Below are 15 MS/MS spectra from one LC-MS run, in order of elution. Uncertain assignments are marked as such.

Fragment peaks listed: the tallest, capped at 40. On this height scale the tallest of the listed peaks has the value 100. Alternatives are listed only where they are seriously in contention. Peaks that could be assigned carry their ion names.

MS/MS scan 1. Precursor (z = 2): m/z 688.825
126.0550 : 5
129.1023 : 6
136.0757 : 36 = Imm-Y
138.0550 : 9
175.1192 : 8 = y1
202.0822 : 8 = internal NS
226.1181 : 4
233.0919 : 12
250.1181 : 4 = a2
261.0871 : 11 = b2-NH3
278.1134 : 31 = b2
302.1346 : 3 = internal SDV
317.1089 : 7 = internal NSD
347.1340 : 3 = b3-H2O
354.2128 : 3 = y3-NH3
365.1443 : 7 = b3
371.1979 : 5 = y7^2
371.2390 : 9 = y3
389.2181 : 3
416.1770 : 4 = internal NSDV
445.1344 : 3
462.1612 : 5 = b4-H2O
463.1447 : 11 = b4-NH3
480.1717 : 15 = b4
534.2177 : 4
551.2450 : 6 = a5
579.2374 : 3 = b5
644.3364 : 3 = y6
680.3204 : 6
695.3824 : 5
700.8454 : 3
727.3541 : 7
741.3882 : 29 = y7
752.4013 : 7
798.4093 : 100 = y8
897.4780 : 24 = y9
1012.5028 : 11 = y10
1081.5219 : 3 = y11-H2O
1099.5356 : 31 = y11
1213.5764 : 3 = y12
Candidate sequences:
#1 YNSDVGPS[Formyl]GTPVR, low, 55%
#2 YNSDVGPSGT[Formyl]PVR, very low, 35%
The site of the modification is ambiguous.
Precursor neutral mass: 1375.635 Da

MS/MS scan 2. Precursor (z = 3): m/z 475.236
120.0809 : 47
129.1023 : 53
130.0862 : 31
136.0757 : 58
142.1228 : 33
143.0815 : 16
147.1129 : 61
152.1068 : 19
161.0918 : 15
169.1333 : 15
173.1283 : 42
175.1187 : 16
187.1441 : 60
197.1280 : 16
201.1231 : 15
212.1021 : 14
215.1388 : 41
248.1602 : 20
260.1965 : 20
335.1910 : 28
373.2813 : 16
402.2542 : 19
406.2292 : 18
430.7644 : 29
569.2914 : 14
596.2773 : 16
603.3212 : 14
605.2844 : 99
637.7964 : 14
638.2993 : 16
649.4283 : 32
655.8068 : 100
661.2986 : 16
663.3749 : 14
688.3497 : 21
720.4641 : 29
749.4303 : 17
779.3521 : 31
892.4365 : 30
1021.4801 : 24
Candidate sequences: unassigned
Precursor neutral mass: 1422.686 Da

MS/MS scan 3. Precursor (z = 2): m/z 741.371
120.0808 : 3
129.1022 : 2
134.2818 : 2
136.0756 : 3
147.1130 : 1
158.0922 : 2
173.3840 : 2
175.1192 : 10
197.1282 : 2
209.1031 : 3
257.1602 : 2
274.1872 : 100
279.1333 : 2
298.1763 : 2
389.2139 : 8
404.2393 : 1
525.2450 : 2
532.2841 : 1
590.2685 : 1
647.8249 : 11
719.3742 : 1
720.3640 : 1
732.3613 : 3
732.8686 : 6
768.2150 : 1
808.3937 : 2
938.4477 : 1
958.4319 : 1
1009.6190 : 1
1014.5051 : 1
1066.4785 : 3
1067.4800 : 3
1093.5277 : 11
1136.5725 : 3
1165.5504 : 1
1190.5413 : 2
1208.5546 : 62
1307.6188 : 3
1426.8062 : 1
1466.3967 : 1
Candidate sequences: no confident match
Precursor neutral mass: 1480.727 Da

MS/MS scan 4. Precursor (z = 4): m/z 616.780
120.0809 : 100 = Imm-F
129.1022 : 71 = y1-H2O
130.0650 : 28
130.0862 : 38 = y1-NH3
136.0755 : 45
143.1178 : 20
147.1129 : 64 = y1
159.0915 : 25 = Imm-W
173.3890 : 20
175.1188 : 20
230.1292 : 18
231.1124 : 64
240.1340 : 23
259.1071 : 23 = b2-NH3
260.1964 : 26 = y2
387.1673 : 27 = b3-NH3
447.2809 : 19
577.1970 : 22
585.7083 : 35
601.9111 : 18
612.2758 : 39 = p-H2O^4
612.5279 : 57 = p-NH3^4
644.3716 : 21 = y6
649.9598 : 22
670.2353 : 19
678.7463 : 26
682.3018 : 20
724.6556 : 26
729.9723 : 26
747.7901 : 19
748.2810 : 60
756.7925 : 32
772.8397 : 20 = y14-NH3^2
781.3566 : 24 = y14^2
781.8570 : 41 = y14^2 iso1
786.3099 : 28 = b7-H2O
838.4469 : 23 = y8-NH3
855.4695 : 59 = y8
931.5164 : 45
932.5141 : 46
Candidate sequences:
#1 QFQNGNDVNDWVGPPNNNGVIK with a calcium ion in place of two protons (+37.947 Da) (unlocalised), low, 40%
Precursor neutral mass: 2463.091 Da

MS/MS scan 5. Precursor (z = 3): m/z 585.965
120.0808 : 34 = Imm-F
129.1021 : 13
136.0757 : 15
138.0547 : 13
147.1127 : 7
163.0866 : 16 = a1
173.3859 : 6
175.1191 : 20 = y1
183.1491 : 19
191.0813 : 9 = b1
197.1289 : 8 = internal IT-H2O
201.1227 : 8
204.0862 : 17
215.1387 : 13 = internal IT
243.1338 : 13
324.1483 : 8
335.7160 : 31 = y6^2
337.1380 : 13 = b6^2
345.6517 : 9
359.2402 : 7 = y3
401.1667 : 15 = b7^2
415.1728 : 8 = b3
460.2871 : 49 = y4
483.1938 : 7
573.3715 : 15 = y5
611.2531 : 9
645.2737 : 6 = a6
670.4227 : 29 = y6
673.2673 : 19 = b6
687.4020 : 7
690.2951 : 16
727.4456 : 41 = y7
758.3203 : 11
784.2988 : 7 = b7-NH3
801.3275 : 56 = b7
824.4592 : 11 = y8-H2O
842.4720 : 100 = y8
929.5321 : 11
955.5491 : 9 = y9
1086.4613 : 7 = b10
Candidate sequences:
#1 [Carbamyl]-FSHSGNQLDGPITALR, fairly high, 85%
Precursor neutral mass: 1754.873 Da
Residues whose order the peaks leave open: S2-H3, S4-N6, A14-L15

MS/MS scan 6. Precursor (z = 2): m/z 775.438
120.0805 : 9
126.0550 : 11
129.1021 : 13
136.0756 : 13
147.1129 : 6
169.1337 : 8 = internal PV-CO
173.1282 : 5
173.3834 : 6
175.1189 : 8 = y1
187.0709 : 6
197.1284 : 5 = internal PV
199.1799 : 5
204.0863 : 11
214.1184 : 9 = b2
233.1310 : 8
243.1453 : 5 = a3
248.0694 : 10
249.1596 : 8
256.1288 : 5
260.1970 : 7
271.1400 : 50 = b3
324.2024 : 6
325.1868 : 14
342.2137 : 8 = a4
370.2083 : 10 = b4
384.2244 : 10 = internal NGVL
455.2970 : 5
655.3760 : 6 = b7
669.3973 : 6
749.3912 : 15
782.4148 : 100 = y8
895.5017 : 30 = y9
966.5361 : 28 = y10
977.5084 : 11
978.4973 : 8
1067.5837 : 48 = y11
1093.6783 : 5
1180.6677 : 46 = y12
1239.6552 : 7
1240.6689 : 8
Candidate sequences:
#1 VNGVLTALPVSVAD[Dehydrated]GR, low, 55%
#2 VNGVLTALPVS[Dehydrated]VADGR, very low, 30%
The site of the modification is ambiguous.
Precursor neutral mass: 1548.861 Da

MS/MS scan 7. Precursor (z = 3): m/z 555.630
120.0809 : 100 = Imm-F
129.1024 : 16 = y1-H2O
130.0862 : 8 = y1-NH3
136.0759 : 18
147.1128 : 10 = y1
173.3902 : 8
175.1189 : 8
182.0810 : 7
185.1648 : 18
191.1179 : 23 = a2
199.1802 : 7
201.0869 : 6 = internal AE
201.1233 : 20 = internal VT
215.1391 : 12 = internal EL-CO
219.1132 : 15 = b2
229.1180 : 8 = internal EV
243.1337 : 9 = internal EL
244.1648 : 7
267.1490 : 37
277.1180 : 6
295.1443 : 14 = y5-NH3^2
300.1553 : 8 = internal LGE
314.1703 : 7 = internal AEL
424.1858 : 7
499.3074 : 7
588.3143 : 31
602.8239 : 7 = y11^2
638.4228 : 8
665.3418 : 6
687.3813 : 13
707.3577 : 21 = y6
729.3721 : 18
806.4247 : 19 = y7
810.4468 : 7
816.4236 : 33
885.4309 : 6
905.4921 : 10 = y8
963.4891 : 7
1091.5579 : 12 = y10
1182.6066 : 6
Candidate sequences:
#1 FAELLGEVVTDS[Formyl]TKK, low, 40%
#2 FAELLGEVVTDST[Formyl]KK, very low, 25%
#3 FAELLGEVVT[Formyl]DSTKK, very low, 25%
The site of the modification is ambiguous.
Precursor neutral mass: 1663.868 Da

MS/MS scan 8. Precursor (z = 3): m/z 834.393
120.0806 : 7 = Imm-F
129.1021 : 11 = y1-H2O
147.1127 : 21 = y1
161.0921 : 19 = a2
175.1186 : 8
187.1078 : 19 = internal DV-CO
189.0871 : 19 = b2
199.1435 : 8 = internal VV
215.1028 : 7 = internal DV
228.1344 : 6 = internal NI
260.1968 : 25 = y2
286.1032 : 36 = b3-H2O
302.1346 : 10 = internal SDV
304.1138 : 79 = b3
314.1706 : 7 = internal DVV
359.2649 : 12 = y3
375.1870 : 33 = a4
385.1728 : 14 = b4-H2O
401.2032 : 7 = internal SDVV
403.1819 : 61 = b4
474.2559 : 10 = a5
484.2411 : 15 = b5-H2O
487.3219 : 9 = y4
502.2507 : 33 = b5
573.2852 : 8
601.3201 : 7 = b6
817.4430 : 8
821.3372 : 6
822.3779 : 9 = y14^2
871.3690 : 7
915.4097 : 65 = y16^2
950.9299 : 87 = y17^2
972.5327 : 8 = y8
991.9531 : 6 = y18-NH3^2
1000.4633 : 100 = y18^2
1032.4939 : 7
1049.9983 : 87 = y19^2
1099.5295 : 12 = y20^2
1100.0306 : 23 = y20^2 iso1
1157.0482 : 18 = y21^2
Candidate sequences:
#1 TSDVVVAGEFDQGSDEENIQVLK and a sodium ion in place of a proton (+21.982 Da), position not fixed by the fragments, fairly high, 90%
Precursor neutral mass: 2500.157 Da

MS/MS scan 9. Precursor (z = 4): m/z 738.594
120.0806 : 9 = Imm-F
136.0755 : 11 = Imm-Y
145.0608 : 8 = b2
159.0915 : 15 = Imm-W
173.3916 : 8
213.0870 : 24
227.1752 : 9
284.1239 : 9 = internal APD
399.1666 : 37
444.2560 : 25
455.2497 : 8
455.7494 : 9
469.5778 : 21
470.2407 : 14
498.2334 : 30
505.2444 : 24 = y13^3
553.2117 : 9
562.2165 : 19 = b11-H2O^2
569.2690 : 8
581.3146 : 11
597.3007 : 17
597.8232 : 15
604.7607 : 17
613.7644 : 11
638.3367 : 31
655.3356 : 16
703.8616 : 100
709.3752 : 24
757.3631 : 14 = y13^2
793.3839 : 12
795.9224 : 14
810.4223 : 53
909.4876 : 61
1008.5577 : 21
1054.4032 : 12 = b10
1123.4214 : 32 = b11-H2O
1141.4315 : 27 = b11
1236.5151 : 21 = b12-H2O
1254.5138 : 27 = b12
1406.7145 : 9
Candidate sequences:
#1 SGSFYHTC[Carbamidomethyl]GGSLIAPDW[Oxidation]VVTAGHC[Carbamidomethyl]ISR, very low, 25%
#2 SGSFYHTC[Carbamidomethyl]GGSLIAP[Oxidation]DWVVTAGHC[Carbamidomethyl]ISR, very low, 5%
#3 SGSFYHTC[Carbamidomethyl]GGSLIAPDWVVTAGH[Oxidation]C[Carbamidomethyl]ISR, very low, 5%
The site of the modification is ambiguous.
Precursor neutral mass: 2950.347 Da

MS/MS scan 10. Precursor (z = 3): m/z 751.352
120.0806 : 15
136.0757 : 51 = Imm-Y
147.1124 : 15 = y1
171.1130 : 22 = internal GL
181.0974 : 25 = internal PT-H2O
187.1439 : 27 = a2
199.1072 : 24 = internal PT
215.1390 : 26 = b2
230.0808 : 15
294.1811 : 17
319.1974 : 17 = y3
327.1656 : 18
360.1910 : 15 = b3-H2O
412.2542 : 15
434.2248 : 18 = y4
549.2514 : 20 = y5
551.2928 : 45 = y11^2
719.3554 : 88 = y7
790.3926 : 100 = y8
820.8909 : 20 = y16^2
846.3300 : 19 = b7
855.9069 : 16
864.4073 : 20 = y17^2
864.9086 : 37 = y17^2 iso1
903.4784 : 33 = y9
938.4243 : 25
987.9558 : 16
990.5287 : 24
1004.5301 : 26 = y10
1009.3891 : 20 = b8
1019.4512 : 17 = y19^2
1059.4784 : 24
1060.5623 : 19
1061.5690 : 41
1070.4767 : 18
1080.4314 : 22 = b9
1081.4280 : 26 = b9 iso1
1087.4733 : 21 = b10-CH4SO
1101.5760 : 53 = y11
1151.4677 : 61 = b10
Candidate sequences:
#1 ITYM[Oxidation]SPDYAAPTLAGLDDATK plus a sodium ion in place of a proton (+21.982 Da), site not determined, fairly high, 90%
Precursor neutral mass: 2251.034 Da

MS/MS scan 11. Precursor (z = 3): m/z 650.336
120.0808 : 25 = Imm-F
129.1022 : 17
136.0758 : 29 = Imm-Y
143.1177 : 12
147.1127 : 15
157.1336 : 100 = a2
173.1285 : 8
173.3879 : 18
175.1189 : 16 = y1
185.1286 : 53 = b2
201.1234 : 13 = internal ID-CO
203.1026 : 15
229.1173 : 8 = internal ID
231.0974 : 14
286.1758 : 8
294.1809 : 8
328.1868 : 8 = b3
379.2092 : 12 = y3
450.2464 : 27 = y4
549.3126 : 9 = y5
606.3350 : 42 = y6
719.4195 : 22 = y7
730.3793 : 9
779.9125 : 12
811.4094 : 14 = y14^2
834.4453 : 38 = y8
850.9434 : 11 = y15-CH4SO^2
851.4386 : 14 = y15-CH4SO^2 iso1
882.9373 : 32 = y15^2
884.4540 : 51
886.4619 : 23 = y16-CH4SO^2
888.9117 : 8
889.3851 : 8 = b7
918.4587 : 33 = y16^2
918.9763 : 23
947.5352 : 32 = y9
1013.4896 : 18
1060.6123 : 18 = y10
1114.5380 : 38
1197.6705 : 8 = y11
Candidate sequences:
#1 IAE[Methyl]YM[Oxidation]NHLIDIGVAGFR, fairly high, 90%
Precursor neutral mass: 1947.986 Da
Residues whose order the peaks leave open: Y4-N6, G15-F16

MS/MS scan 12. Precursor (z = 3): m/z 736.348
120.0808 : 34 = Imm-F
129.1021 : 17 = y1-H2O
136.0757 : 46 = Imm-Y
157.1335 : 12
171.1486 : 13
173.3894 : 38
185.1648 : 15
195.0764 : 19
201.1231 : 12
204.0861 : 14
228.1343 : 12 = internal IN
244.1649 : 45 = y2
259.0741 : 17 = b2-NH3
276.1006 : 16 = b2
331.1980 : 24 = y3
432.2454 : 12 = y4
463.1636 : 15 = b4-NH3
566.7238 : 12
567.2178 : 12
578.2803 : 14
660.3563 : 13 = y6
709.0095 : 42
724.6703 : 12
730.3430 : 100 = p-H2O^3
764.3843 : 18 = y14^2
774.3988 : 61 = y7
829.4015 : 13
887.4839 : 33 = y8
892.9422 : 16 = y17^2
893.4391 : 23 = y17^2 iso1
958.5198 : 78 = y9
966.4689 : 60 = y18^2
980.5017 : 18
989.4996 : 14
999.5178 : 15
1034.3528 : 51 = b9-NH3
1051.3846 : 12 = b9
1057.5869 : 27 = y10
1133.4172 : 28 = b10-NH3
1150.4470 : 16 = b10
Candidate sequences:
#1 QM[Oxidation]FGAEGYEVVAINDLTSPK, carrying a sodium ion in place of a proton (+21.982 Da) at an undetermined site, fairly high, 90%
Precursor neutral mass: 2206.022 Da

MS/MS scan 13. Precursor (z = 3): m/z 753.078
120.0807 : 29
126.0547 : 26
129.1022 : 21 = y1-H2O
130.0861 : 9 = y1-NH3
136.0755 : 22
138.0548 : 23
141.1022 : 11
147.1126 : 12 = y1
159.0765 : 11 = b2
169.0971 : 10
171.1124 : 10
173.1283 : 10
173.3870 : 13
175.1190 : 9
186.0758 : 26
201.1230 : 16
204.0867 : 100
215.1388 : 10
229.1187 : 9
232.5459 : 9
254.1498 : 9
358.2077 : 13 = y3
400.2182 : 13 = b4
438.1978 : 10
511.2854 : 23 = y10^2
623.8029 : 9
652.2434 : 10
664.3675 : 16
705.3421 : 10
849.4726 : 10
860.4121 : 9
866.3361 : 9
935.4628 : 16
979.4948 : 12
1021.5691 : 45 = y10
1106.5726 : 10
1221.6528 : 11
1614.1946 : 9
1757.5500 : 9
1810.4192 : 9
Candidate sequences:
#1 SAQLGD[Dehydrated]AVQLASLPPAGDILPNK, very low, 25%
#2 SAQLGDAVQLAS[Dehydrated]LPPAGDILPNK, very low, 10%
The site of the modification is ambiguous.
Precursor neutral mass: 2256.212 Da

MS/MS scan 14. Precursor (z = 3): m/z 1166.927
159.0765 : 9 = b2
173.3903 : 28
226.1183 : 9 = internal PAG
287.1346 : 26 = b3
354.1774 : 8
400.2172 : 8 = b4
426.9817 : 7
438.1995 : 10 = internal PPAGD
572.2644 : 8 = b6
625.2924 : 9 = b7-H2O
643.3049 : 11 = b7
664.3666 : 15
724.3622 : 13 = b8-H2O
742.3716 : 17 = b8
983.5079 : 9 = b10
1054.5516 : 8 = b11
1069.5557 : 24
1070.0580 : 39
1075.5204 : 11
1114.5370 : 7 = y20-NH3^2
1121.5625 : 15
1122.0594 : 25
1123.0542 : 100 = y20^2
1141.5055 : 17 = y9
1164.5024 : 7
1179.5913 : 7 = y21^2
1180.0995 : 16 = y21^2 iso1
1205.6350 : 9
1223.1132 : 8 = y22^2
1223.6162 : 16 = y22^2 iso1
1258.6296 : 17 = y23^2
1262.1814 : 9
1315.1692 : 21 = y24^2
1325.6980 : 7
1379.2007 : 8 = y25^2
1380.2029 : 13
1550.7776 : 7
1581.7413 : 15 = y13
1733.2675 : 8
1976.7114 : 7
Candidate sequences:
#1 SAQLGDAVQLASLPPAGDILPNKTPC[Carbamidomethyl]YITGW[Dioxidation]GR, very low, 35%
Precursor neutral mass: 3497.759 Da

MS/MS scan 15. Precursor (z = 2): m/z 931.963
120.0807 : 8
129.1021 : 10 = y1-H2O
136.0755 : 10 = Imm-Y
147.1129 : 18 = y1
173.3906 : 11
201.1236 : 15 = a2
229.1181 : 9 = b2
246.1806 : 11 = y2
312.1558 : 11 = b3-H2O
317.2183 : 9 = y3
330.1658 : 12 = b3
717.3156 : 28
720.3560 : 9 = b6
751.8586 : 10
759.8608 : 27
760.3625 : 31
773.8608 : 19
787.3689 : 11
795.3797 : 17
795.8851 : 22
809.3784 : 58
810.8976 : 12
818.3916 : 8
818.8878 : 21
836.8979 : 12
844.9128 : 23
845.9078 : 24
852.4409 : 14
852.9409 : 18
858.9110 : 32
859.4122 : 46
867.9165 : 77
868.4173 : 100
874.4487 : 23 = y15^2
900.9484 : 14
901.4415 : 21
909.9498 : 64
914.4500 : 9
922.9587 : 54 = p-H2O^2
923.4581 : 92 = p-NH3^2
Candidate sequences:
#1 DLTYQVVLGEYNLAVK + a calcium ion in place of two protons (+37.947 Da) (site open), low, 40%
Precursor neutral mass: 1861.911 Da

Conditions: Proteolysis was carried out with trypsin. Instrument: Orbitrap Fusion (fragmentation by HCD).